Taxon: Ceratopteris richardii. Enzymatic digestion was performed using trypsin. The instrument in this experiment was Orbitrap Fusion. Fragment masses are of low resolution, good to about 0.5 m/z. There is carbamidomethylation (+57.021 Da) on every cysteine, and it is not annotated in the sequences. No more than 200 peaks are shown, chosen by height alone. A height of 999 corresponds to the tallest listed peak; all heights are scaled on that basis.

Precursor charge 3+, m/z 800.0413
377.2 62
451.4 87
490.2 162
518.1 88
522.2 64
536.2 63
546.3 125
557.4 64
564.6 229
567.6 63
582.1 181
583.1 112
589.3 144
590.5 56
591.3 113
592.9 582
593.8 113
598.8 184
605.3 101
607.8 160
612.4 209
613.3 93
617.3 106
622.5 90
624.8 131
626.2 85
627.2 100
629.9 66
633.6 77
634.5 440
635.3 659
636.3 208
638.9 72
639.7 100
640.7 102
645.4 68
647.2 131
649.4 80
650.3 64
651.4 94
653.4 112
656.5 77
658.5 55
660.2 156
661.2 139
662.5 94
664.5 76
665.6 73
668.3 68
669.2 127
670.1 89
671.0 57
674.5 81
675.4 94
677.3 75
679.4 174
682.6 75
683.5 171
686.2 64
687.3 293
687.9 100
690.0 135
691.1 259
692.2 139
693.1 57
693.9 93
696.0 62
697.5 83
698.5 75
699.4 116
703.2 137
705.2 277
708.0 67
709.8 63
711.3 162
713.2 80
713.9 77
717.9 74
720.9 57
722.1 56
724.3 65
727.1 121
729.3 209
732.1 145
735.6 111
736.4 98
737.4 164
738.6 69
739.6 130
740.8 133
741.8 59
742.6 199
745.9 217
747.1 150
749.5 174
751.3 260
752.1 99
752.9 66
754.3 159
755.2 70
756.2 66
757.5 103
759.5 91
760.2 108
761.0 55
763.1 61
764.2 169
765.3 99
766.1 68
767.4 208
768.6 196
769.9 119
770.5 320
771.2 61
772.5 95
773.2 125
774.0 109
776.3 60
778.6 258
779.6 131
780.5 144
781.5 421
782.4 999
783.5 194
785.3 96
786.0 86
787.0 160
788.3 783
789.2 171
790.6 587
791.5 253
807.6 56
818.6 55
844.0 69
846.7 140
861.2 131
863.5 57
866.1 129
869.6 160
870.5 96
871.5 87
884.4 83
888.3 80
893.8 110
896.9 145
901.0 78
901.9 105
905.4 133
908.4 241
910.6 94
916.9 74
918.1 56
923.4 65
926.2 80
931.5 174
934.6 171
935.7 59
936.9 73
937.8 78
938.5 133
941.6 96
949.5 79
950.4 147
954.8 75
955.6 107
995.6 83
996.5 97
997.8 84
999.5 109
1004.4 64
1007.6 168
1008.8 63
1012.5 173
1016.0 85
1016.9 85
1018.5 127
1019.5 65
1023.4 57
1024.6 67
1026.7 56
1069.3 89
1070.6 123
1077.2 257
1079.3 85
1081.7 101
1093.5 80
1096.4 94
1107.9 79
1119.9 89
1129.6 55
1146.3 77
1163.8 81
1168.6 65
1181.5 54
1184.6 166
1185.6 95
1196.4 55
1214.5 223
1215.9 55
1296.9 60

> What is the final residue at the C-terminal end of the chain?
Arginine, i.e. R.

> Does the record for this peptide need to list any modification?
None to report.

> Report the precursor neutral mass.
With 1.00728 as the proton mass, (m/z − 1.00728) × 3 = 2397.102 Da.

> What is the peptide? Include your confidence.
QTWHFDPSAGSPADIQAVDEAR
Confidence: 0.99

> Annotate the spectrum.
490.2 y4
589.3 y5
590.5 y5 13C
592.9 y11^2
607.8 b11^2
749.5 b14^2
788.3 y7
789.2 y7 13C
905.4 b17^2
923.4 y18^2
999.5 b8 or y9-17
1012.5 b19^2
1070.6 b9 or y10-17
1077.2 b20^2
1184.6 y11
1185.6 y11 13C
1214.5 b11

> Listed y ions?
y4, y5, y7, y11 and y18.

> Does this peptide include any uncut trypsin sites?
No, none.